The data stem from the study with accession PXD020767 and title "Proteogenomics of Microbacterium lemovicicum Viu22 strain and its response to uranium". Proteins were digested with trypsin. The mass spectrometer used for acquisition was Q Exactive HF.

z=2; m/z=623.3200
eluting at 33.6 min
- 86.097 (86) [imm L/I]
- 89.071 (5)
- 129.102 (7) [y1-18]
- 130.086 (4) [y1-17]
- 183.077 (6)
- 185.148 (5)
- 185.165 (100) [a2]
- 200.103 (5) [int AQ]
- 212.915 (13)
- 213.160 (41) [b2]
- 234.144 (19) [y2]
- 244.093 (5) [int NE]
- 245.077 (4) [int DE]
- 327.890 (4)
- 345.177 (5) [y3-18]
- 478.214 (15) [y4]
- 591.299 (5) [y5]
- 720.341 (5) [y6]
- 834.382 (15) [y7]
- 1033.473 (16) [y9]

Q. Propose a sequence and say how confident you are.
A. LVAQNELDESK (confident)